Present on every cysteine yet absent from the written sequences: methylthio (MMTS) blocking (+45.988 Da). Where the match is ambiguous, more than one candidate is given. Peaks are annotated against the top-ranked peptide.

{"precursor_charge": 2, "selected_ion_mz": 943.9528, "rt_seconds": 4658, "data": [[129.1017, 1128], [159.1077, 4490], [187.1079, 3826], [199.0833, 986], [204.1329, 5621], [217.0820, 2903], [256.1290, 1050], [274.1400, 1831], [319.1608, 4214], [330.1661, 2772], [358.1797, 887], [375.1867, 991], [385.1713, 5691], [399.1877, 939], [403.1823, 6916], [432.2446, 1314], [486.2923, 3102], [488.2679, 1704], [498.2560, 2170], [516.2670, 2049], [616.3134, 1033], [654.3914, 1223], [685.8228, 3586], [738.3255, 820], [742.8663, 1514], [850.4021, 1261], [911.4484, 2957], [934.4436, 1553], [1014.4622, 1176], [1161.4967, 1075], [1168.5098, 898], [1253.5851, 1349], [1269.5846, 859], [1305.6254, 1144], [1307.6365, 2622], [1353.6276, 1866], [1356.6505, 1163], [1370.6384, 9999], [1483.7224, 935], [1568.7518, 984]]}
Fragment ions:
* 850.4021 = y7
* 1370.6384 = y11
* 685.8228 = y11++
* 1483.7224 = y12 +I
* 403.1823 = b4
* 516.2670 = b5 +I
* 129.1017 = y1-H2O
* 1353.6276 = y11-NH3
* 385.1713 = b4-H2O
* 498.2560 = b5-H2O
* 187.1079 = a2
* 274.1400 = a3
* 375.1867 = a4
* 488.2679 = a5
* 934.4436 = parent-H2O++
Peptide: VDSTIPFEFMMLVNDK picked at isotope +1
Posterior probability: 60%
Other contenders: none
Observed mass: 1885.891 Da (M+1 peak)

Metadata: Enzyme: trypsin. What were the spectra measured on? LTQ Orbitrap Elite.